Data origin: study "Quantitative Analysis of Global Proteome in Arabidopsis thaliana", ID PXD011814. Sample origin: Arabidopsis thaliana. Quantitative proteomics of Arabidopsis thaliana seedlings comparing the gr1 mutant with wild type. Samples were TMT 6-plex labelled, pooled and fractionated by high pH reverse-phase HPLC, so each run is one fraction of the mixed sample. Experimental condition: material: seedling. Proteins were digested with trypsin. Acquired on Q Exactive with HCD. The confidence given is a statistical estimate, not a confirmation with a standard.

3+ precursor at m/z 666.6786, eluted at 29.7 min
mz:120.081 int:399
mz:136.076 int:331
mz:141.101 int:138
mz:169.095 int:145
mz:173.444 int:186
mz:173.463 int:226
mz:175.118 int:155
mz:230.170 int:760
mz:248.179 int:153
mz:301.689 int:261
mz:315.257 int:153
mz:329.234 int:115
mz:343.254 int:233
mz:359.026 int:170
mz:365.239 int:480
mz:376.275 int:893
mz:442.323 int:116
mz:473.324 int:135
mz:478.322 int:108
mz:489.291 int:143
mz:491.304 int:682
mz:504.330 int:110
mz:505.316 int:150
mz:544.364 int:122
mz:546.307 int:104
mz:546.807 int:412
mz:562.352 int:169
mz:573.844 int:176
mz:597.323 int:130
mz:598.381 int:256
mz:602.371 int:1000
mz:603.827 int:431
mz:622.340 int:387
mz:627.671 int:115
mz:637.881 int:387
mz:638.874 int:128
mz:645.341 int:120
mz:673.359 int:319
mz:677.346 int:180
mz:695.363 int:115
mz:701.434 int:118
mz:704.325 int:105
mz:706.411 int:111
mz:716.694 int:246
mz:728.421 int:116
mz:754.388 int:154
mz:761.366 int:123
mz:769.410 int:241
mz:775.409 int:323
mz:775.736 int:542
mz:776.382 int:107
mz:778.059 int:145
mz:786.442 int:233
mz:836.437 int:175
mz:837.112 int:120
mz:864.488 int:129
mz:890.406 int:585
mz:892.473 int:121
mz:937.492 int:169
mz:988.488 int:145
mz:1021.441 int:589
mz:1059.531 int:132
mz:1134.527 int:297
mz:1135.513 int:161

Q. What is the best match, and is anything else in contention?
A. (tmt)-C(cam)WQGEMIYVPEK(tmt)
Estimated probability: 0.99

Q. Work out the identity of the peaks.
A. 376.275 (y1), 505.316 (y2), 602.371 (y3), 301.689 (y3^2), 701.434 (y4), 864.488 (y5), 489.291 (y6^2), 704.325 (b3), 761.366 (b4), 890.406 (b5), 1021.441 (b6), 1134.527 (b7), 546.307 (y7-17^2), 136.076 (Y immonium), 230.170 (whole tag)

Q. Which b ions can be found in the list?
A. b3, b4, b5, b6 and b7.

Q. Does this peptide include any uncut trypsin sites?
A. No site was missed.

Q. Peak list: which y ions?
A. y1, y2, y3, y4, y5 and y6.

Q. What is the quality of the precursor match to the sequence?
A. The m/z should be 666.6792 in theory, so the error is -0.8 ppm.